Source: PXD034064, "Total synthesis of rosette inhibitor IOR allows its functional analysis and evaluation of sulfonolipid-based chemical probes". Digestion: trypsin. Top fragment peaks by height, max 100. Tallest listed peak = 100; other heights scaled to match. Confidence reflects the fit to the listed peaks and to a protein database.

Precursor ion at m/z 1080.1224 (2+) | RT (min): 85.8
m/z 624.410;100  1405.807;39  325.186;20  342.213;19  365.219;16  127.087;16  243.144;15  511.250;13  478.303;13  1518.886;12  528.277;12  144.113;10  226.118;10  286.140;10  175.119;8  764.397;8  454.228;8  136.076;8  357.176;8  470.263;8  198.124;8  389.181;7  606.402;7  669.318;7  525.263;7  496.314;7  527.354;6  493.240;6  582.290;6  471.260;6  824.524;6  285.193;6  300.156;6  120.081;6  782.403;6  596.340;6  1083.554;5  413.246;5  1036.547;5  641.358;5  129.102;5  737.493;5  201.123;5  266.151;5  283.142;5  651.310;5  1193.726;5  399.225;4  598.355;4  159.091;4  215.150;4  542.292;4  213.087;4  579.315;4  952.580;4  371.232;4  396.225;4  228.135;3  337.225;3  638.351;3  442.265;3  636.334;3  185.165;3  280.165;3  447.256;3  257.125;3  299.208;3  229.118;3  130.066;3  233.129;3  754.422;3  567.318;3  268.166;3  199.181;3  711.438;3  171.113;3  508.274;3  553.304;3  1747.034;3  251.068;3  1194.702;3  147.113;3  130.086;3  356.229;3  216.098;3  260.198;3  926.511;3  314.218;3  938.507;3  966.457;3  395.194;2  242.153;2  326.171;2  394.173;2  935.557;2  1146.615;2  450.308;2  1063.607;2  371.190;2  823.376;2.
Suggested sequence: K[+43.0058]AVADIIPDLQQSLPPAVIK
How sure: highly likely, 90%
Modifications: carbamylation on K1 | Share of listed intensity explained: 63% | Bonds covered: 14 of 19 | Protein match: Uncharacterized protein (PTSG_06936, F2UF84) | Residues: 256-275 | Protein's organism: Salpingoeca rosetta | Measured neutral mass: 2158.230 Da | Order taken from the database: K1-A2, P8-D9, L10-Q11, P16-V18
Assignments:
m/z 129.102: y1-H2O
m/z 130.086: y1-NH3
m/z 144.113: a1
m/z 147.113: y1
m/z 171.113: internal AV
m/z 201.123: internal SL
m/z 213.087: internal PD
m/z 215.150: a2
m/z 216.098: internal QS
m/z 226.118: b2-NH3
m/z 229.118: internal DI
m/z 243.144: b2
m/z 257.125: internal QQ
m/z 260.198: y2
m/z 266.151: internal PPA
m/z 268.166: internal PAV
m/z 286.140: internal VAD
m/z 300.156: internal ADI
m/z 314.218: a3
m/z 325.186: b3-NH3
m/z 326.171: internal IPD
m/z 342.213: b3
m/z 357.176: internal DLQ
m/z 365.219: internal PPAV
m/z 396.225: b4-NH3
m/z 399.225: internal VADI
m/z 413.246: b4
m/z 454.228: internal PDLQ
m/z 478.303: internal PPAVI
m/z 511.250: b5-NH3
m/z 527.354: y5
m/z 528.277: b5
m/z 582.290: internal PDLQQ
m/z 624.410: y6
m/z 641.358: b6
m/z 669.318: internal PDLQQS
m/z 737.493: y7
m/z 824.524: y8
m/z 935.557: y9-NH3
m/z 952.580: y9
m/z 1063.607: y10-NH3
m/z 1193.726: y11
m/z 1405.807: y13
m/z 1518.886: y14